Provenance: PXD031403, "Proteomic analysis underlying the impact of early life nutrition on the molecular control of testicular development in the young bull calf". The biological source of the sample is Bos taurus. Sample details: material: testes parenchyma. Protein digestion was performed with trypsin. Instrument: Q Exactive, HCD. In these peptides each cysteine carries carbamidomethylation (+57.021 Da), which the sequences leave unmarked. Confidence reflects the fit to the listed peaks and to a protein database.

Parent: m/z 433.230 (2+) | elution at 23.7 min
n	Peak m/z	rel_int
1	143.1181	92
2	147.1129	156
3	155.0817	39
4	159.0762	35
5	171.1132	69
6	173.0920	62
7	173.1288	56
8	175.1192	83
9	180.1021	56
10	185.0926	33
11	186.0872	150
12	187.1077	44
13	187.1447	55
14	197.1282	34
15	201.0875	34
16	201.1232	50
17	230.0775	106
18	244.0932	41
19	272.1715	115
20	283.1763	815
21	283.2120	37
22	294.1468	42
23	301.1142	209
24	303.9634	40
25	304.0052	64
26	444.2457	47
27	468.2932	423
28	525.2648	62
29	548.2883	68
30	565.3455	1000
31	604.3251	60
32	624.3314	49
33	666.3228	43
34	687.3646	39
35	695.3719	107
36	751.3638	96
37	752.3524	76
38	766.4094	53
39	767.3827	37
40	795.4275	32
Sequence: AGGDPPVPR
Reliability: 99%
Modifications: none
Chemical formula: C37H60N12O12
Calculated monoisotopic mass: 864.4454 Da
Bonds covered: 5 of 8
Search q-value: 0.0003
Explained peaks: y1 at 175.1192, y2 at 272.1715, y4 at 468.2932, y5 at 565.3455, y5^2+ at 283.1763, b3 at 186.0872, b4 at 301.1142, int(PV) at 197.1282, int(GGD) at 230.0775